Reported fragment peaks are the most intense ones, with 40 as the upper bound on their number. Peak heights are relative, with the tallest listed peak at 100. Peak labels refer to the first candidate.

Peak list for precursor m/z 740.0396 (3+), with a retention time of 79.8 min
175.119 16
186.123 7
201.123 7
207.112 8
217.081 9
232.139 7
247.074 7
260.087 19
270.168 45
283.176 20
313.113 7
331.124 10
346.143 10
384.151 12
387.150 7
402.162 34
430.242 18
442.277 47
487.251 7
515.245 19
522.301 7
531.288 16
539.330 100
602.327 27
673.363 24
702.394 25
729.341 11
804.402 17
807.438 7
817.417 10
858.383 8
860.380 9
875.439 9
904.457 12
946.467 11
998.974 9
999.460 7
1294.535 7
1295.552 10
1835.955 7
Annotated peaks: 175.119 = y1 +R | 430.242 = y4 +PSA | 531.288 = y5 +T | 602.327 = y6 +A | 673.363 = y7 +A | 804.402 = y8 +M | 875.439 = y9 +A | 217.081 = b2 +TD | 207.112 = y4-NH3^2 | 387.150 = b4-H2O
Rank 1: TDTSPVLETAGTVAAMAATPSAR
Assignment confidence: good, 90%
Lower-ranked matches: n/a
Chemical formula: C92H156N26O35S; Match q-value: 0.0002; From protein: Pseudouridylate synthase TRUB1 (TRUB1, Q8WWH5); Protein positions: 16-38; Order taken from the database: T1-D2, T3-A14, P20-A22
Another precursor seems to contribute: SGDAAIVDMVPGKPM[Oxidation]CVESFSDYPPLGR, 4+, precursor 739.35. Ions: 232.139 = y2 | 260.087 = b3 | 331.124 = b4 | 402.162 = b5 | 442.277 = y4 | 515.245 = b6 | 539.330 = y5 | 702.394 = y6 | 729.341 = b8 | 817.417 = y7 | 860.380 = b9 | 904.457 = y8

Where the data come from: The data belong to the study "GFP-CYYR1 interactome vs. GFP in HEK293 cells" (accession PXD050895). Material from Homo sapiens was analysed. Sample conditions: strain: HEK293; material: cell lysate; extract: GFP-Trap affinity pull-down. For digestion, trypsin was used. Instrument and fragmentation method: Q Exactive HF-X, HCD.